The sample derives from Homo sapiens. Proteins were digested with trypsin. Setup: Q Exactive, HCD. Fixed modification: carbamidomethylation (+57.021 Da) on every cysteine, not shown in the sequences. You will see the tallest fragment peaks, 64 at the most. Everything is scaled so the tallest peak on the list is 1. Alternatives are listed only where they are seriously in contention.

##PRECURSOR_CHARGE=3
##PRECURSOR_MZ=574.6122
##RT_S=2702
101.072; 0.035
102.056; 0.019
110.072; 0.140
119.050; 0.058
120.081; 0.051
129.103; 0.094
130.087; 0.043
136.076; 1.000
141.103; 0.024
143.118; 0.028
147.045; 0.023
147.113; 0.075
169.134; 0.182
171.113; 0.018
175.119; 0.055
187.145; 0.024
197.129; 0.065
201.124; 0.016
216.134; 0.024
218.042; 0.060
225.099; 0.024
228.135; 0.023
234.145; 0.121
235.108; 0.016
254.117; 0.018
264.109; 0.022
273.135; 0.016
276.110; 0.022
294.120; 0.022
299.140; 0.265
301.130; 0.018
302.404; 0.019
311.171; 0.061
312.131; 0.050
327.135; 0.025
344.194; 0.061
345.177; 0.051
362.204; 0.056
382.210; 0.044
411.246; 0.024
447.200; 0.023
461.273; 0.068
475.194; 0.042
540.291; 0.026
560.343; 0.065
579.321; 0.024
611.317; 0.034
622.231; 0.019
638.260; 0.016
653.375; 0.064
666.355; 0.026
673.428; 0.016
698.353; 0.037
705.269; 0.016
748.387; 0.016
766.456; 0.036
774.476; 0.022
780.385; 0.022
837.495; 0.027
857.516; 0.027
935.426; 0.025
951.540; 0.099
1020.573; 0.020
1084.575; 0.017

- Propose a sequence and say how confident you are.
  YYSSHYM(ox)TLVVQSK (confident)

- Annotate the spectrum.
  147.113 y1 +K
234.145 y2 +S
362.204 y3 +Q
461.273 y4 +V
560.343 y5 +V
673.428 y6 +L
774.476 y7 +T
1084.575 y9 +YM(ox)
611.317 y10++ +H
698.353 y12++ +SS
327.135 b2 +YY
638.260 b5 +SSH
129.103 y1-H2O
130.087 y1-NH3
216.134 y2-H2O
344.194 y3-H2O
345.177 y3-NH3
857.516 y8-CH4SO
1020.573 y9-CH4SO
579.321 y10-CH4SO++
666.355 y12-CH4SO++
299.140 a2
225.099 int(SH)
228.135 int(VQ)
273.135 int(HY-CO)
294.120 int(SSH-H2O)
301.130 int(HY)
312.131 int(SSH)
475.194 int(YSSH)
101.072 Imm-Q
110.072 Imm-H
136.076 Imm-Y

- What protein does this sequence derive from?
  Nardilysin (NRDC, O43847), residues 373 to 386.